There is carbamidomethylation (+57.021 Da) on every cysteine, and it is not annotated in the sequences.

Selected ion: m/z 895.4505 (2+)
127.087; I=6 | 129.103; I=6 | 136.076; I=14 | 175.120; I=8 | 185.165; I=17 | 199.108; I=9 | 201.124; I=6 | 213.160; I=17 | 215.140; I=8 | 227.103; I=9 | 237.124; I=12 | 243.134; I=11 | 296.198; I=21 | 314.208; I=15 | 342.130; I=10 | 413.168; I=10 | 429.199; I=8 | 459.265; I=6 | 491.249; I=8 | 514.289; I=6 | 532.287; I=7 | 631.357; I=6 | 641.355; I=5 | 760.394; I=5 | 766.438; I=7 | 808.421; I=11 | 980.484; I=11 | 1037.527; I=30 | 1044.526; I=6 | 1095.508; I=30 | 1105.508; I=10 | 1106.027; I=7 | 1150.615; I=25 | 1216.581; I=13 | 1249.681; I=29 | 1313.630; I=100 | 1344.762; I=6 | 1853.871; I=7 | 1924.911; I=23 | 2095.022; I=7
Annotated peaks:
129.103 y1-H2O
136.076 imm. Y
185.165 a2
201.124 internal VT
213.160 b2
215.140 internal LE-CO
243.134 internal LE
296.198 b3-H2O
314.208 b3
459.265 b4-H2O
766.438 y6
1044.526 y8
1216.581 y10
1313.630 y11
Sequence: LVTYPGDYDTYLLEK
Probability correct: 99%
Modifications: none | Chemical formula: C84H124N16O27 | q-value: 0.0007 | Neutral mass: 1788.886 Da

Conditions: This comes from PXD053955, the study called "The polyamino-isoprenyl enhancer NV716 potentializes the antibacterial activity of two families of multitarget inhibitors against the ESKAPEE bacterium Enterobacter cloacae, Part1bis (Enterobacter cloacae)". The origin of the sample is Enterobacter cloacae. Experimental condition: strain: ATCC 23355; material: cell lysate; extract: streptavidin enrichment of click-labelled proteins. Proteolysis: trypsin. Instrument for these spectra: Q Exactive Plus. The software merged each recognised isotope cluster into one peak at charge 1.